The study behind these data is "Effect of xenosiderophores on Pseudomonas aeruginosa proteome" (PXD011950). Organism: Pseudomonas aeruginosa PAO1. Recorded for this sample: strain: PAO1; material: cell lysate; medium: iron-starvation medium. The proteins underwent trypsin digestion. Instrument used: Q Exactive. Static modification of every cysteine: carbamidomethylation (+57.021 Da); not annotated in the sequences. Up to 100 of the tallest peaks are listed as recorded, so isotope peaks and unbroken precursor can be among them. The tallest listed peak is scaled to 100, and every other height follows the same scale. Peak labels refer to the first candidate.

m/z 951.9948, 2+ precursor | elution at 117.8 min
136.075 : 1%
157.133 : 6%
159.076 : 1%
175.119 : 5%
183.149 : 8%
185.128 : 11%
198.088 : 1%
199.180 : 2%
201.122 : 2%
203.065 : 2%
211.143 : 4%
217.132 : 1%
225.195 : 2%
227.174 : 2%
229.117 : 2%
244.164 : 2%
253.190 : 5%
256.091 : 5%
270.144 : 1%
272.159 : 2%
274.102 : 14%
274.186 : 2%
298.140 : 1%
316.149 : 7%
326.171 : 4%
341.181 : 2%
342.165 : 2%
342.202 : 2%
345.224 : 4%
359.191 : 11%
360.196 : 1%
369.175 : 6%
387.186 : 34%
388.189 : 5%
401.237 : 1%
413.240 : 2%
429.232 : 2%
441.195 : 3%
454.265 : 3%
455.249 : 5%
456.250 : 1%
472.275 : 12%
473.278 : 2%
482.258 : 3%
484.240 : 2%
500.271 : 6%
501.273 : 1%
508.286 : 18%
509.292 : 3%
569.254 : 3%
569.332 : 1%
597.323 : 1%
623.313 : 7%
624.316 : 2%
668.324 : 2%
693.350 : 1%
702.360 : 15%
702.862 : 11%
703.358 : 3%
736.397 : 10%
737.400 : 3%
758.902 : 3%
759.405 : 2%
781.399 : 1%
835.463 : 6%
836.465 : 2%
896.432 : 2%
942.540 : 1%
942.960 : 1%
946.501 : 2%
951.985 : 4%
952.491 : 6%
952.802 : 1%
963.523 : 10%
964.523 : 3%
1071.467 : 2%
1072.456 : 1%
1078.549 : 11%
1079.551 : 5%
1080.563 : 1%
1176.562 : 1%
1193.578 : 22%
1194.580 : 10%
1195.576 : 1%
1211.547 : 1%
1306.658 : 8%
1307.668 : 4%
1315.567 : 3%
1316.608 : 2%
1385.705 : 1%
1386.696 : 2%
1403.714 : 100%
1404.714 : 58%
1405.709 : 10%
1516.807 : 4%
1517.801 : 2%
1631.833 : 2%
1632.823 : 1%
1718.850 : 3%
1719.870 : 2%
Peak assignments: 175.119 (y1 +R) | 274.186 (y2 +V) | 345.224 (y3 +A) | 508.286 (y4 +Y) | 623.313 (y5 +D) | 736.397 (y6 +L) | 835.463 (y7 +V) | 963.523 (y8 +Q) | 1078.549 (y9 +D) | 1193.578 (y10 +D) | 1306.658 (y11 +I) | 1403.714 (y12 +P) | 702.360 (y12(2+)) | 1516.807 (y13 +L) | 758.902 (y13(2+)) | 1631.833 (y14 +D) | 1718.850 (y15 +S) | 185.128 (b2 +IA) | 272.159 (b3 +S) | 387.186 (b4 +D) | 500.271 (b5 +L) | 597.323 (b6 +P) | 946.501 (y8-NH3) | 1385.705 (y12-H2O) | 1386.696 (y12-NH3) | 693.350 (y12-H2O(2+)) | 369.175 (b4-H2O) | 157.133 (a2) | 244.164 (a3) | 359.191 (a4) | 472.275 (a5) | 569.332 (a6) | 951.985 (precursor(2+)) | 159.076 (internal AS) | 183.149 (internal LP-CO) | 201.122 (internal DL-CO) | 203.065 (internal SD) | 211.143 (internal LP) | 229.117 (internal DL) | 256.091 (internal ASD-H2O) | 274.102 (internal ASD) | 298.140 (internal SDL-H2O) | 316.149 (internal SDL) | 326.171 (internal DLP) | 441.195 (internal PIDD) | 569.254 (internal PIDDQ) | 668.324 (internal PIDDQV) | 136.075 (imm(Y)) | 360.196 (a4+i) | 388.189 (b4+i) | 473.278 (a5+i) | 501.273 (b5+i) | 509.292 (y4+i) | 624.316 (y5+i) | 702.862 (y12(2+)+i) | 703.358 (y12(2+)+2i) | 737.400 (y6+i) | 759.405 (y13(2+)+i) | 836.465 (y7+i) | 952.491 (precursor(2+)+i) | 964.523 (y8+i) | 1079.551 (y9+i) | 1080.563 (y9+2i) | 1194.580 (y10+i) | 1195.576 (y10+2i) | 1307.668 (y11+i) | 1404.714 (y12+i) | 1405.709 (y12+2i) | 1517.801 (y13+i) | 1632.823 (y14+i)
Putative peptide: IASDLPIDDQVLDYAVR - low; alternatively IASDLPLDDQVLDYAVR - low
These differ only by I and L, which have the same mass.